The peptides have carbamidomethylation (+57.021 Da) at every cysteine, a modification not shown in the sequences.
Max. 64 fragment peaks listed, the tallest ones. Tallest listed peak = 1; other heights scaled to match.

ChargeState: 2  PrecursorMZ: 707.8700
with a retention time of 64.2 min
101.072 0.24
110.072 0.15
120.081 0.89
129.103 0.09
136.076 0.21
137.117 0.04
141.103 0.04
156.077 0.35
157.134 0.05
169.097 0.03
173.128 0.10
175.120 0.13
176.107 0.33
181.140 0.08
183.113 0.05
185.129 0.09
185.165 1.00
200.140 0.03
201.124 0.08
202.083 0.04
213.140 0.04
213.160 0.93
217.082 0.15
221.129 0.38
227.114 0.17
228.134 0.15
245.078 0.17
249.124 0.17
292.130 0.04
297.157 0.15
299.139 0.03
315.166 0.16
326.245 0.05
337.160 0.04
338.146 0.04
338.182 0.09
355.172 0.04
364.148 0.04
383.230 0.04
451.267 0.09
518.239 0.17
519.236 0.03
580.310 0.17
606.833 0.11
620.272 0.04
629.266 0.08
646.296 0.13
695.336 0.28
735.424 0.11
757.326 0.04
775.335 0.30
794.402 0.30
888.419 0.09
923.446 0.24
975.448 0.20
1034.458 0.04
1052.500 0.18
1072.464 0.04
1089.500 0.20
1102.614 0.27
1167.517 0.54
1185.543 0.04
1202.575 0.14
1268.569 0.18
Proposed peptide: IVLNSIEQYQAH
Certainty: confident, 99%
Modifications: none | Precursor mass error: +0.2 ppm | Backbone bonds with an ion: 10 of 11 | Precursor neutral mass: 1413.725 Da
Ions assigned:
101.072 0.24 immonium Q
110.072 0.15 immonium H
120.081 0.89 ?
129.103 0.09 ?
136.076 0.21 immonium Y
137.117 0.04 ?
141.103 0.04 ?
156.077 0.35 y1+
157.134 0.05 ?
169.097 0.03 ?
173.128 0.10 ?
175.120 0.13 ?
176.107 0.33 ?
181.140 0.08 ?
183.113 0.05 ?
185.129 0.09 ?
185.165 1.00 a2+
200.140 0.03 ?
201.124 0.08 ?
202.083 0.04 ?
213.140 0.04 ?
213.160 0.93 b2+
217.082 0.15 ?
221.129 0.38 ?
227.114 0.17 y2+
228.134 0.15 ?
245.078 0.17 ?
249.124 0.17 ?
292.130 0.04 ?
297.157 0.15 int LNS-H2O
299.139 0.03 ?
315.166 0.16 int LNS
326.245 0.05 b3+
337.160 0.04 y3-H2O+
338.146 0.04 y3-NH3+
338.182 0.09 ?
355.172 0.04 y3+
364.148 0.04 ?
383.230 0.04 ?
451.267 0.09 ?
518.239 0.17 y4+
519.236 0.03 ?
580.310 0.17 ?
606.833 0.11 ?
620.272 0.04 ?
629.266 0.08 y5-NH3+
646.296 0.13 y5+
695.336 0.28 ?
735.424 0.11 ?
757.326 0.04 y6-H2O+
775.335 0.30 y6+
794.402 0.30 ?
888.419 0.09 y7+
923.446 0.24 ?
975.448 0.20 y8+
1034.458 0.04 ?
1052.500 0.18 ?
1072.464 0.04 y9-NH3+
1089.500 0.20 y9+
1102.614 0.27 ?
1167.517 0.54 ?
1185.543 0.04 y10-NH3+
1202.575 0.14 y10+
1268.569 0.18 ?

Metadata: This one is from Homo sapiens. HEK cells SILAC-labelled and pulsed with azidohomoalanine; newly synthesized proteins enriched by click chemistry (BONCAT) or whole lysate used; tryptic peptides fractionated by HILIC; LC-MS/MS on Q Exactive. Fragmentation | HCD.